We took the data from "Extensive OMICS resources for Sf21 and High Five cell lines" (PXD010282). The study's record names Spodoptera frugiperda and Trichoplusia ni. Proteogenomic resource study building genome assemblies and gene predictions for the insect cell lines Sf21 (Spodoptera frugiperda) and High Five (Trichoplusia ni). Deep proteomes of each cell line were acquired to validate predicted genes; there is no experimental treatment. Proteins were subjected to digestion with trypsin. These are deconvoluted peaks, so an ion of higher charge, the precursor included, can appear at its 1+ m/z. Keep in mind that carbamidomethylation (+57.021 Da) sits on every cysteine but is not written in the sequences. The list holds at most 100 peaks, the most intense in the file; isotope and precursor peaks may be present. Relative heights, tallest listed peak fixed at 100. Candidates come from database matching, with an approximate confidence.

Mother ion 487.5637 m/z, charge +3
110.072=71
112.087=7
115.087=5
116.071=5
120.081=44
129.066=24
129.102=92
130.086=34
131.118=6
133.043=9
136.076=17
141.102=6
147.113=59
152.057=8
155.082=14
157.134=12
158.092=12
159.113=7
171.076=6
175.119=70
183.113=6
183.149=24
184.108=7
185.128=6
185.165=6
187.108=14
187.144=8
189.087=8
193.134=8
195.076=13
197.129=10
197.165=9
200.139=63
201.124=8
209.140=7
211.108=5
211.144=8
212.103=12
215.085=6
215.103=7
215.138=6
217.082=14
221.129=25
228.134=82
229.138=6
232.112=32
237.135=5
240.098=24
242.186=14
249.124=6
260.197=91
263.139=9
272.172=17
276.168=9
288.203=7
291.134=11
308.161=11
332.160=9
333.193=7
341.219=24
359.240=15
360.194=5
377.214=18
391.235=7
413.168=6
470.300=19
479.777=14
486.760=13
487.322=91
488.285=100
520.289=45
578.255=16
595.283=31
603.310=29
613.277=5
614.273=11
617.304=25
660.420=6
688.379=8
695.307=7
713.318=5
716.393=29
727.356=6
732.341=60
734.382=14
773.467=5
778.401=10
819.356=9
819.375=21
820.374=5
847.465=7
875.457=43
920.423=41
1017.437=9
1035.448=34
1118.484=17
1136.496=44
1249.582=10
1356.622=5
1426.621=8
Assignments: 175.119 y1, 276.168 y2, 377.214 y3, 595.283 y4, 732.341 y5, 819.375 y6, 920.423 y7, 1035.448 y8, 1136.496 y9, 1249.582 y10, 212.103 b2, 158.092 y1-NH3, 578.255 y4-NH3, 1017.437 y8-H2O, 1118.484 y9-H2O, 195.076 b2-NH3, 308.161 b3-NH3, 184.108 a2, 110.072 H immonium, 112.087 R-NH3 immonium, 820.374 y6 13C
Best candidate: NPLTDTSHW[Dioxidation]TTR
Match confidence: 90%
Modifications: dioxidation on W9
Molecular formula: C61H93N19O23
Theoretical neutral mass: 1459.6692 Da
Explained intensity: 26%
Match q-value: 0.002
Order not fixed by the main ion series: N1-P2